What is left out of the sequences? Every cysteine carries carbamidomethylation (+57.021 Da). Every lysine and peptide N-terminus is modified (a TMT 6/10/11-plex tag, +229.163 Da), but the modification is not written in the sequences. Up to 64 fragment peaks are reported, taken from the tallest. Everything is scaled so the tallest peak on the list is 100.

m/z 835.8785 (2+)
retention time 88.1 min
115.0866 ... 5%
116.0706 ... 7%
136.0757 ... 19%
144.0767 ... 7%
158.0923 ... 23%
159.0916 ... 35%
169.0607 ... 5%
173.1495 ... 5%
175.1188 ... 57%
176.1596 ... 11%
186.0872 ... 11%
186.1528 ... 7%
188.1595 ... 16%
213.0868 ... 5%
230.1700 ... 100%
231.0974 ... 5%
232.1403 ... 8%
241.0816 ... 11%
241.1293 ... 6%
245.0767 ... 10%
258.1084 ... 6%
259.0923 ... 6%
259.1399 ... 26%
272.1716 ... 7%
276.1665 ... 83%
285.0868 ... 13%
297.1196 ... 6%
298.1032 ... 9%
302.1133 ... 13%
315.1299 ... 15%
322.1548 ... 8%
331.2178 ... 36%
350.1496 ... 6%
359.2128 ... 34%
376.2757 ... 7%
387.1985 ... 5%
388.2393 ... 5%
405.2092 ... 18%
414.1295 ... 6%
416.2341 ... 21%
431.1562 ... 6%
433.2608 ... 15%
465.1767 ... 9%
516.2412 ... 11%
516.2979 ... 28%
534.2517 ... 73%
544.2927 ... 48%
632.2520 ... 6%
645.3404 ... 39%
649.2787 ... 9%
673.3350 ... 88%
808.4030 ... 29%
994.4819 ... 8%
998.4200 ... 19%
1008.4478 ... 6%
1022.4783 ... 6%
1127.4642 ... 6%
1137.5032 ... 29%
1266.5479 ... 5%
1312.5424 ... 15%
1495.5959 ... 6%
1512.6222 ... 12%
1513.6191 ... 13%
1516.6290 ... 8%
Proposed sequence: EGQEYWDEETR
Chance of being right: 99%
Other candidates: none
PTMs: only the fixed ones
Elemental formula: C69[13C]4H104N17[15N]O27
Mass error: +0.1 ppm
Intensity explained: 82%
Backbone bonds with an ion: 9 of 10
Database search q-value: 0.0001
Neutral mass: 1669.742 Da
Residues the ladder does not order: Y5-W6
Fragment annotation: 175.1188 y(1) | 276.1665 y(2) | 405.2092 y(3) | 534.2517 y(4) | 649.2787 y(5) | 998.4200 y(7) | 1127.4642 y(8) | 1312.5424 y(10) | 359.2128 b(1) | 416.2341 b(2) | 544.2927 b(3) | 673.3350 b(4) | 1022.4783 b(6) | 1137.5032 b(7) | 1266.5479 b(8) | 158.0923 y(1)-NH3 | 259.1399 y(2)-NH3 | 387.1985 y(3)-H2O | 516.2412 y(4)-H2O | 632.2520 y(5)-NH3 | 331.2178 a(1) | 388.2393 a(2) | 516.2979 a(3) | 645.3404 a(4) | 994.4819 a(6) | 186.0872 int GQ | 213.0868 int ET-H2O | 231.0974 int ET | 241.0816 int EE-H2O | 245.0767 int DE | 258.1084 int QE | 259.0923 int EE | 297.1196 int GQE-H2O | 302.1133 int WD | 315.1299 int GQE | 322.1548 int YW-CO | 350.1496 int YW | 431.1562 int WDE | 465.1767 int YWD | 136.0757 Y immonium | 159.0916 W immonium | 230.1700 tag ion

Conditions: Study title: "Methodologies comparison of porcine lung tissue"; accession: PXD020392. The sample was prepared from Sus scrofa domesticus. Experimental condition: material: lung tissue; tmt mix: control and hydrogen sulfide inhalation lung samples; fraction: fraction 4. Protein digestion was performed with trypsin. Tandem mass spectra were obtained on Orbitrap Fusion Lumos by means of HCD fragmentation.